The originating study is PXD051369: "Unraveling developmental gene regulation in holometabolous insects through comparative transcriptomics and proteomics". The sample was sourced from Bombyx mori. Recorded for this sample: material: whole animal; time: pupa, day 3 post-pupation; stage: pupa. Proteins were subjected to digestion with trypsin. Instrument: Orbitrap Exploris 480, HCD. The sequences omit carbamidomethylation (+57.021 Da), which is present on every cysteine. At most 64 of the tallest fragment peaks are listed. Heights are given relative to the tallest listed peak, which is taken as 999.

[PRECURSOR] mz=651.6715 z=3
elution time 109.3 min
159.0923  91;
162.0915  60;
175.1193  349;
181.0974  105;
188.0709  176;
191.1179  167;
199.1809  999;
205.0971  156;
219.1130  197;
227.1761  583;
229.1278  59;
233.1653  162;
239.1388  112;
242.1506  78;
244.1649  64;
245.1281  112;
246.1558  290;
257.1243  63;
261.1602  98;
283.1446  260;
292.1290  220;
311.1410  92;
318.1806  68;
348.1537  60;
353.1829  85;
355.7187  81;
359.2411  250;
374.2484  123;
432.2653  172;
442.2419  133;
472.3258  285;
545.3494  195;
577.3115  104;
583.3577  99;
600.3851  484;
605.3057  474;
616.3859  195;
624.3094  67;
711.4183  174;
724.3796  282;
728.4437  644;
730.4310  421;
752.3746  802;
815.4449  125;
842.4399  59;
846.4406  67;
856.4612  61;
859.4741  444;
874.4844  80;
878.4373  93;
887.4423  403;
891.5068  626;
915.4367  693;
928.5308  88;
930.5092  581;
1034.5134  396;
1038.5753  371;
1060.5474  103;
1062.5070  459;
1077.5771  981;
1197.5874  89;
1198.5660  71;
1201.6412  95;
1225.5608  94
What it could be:
  RGEVYFYFYQQLLAR - confident
Modifications: none; Formula: C94H133N23O23; Calculated monoisotopic mass: 1951.9945 Da; Precursor mass error: -0.9 ppm; Share of listed intensity explained: 63%; Measured neutral mass: 1951.993 Da
Fragment ions:
175.1193 y1
199.1809 internal LL-CO
227.1761 internal LL
229.1278 y2-NH3
242.1506 internal QL
246.1558 y2
257.1243 internal QQ
283.1446 internal YF-CO
292.1290 internal YQ
311.1410 internal YF
359.2411 y3
442.2419 b4
472.3258 y4
577.3115 a5
583.3577 y5-NH3
600.3851 y5
605.3057 b5
711.4183 y6-NH3
724.3796 a6
728.4437 y6
752.3746 b6
874.4844 y7-NH3
887.4423 a7
891.5068 y7
915.4367 b7
1034.5134 a8
1038.5753 y8
1062.5070 b8
1201.6412 y9
1225.5608 b9